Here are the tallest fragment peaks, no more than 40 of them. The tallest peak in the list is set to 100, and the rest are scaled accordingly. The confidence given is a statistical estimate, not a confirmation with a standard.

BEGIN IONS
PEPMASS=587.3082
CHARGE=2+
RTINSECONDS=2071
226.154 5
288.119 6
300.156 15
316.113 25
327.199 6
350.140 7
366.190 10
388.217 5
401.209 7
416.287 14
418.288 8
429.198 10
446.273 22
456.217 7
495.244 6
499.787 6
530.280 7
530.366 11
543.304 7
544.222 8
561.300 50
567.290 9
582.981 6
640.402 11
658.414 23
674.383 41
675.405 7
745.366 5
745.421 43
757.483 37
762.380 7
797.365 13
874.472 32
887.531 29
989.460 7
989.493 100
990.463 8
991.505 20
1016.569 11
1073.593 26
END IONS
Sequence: AIDEALDSLAR (99%)
PTMs: none | Mass error: -1.6 ppm | Share of listed intensity explained: 53% | Order not shown by the fragments: A1-I2, S8-R11
Peak labels: b3 = 300.156, internal DEA = 316.113, b4 = 429.198, y4 = 446.273, y9^2+ = 495.244, y5 = 561.300, y6 = 674.383, y7 = 745.421, b8-H2O = 797.365, y8 = 874.472, y9 = 989.493

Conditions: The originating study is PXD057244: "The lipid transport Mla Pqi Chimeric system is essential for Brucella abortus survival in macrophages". The sample originates from Brucella abortus. Conditions of this sample: material: cell lysate; extract: Strep-tag affinity pull-down of MpcA (MagStrep XT beads). Proteolytic enzyme: trypsin. Acquisition instrument: timsTOF Pro.